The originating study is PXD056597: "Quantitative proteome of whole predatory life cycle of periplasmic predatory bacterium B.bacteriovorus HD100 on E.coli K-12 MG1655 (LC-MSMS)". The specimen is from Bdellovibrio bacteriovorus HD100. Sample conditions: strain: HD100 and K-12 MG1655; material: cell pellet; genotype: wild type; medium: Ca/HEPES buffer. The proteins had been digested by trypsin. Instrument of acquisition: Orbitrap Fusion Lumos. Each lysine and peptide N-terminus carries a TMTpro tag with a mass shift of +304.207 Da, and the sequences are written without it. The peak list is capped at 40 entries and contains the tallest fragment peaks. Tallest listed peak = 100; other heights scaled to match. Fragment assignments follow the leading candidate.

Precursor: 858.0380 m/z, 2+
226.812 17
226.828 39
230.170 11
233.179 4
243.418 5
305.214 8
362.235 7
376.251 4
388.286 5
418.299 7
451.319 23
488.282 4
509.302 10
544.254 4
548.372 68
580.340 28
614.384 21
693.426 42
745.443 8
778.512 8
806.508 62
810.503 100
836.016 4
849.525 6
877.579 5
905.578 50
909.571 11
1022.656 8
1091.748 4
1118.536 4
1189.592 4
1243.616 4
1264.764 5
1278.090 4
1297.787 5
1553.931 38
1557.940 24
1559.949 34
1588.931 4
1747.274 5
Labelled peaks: 451.319 = y1; 614.384 = y2; 810.503 = y4; 909.571 = y5; 1022.656 = y6; 362.235 = b1; 509.302 = b2; 580.340 = b3; 693.426 = b4; 806.508 = b5; 905.578 = b6; 1264.764 = b9; 778.512 = a5; 877.579 = a6; 849.525 = precursor-17^2+; 305.214 = intact tag
Proposed peptide: GFALLVPVYK (confident, 99%)
Formula: C72[13C]14H137N13[15N]4O18 | Precursor error: -3.7 ppm | Matched intensity: 56% | Bonds covered: 8 of 9 | Protein match: histidine kinase (Bd1571, Q6MMQ5) | Location: 352-361 | Species: Bdellovibrio bacteriovorus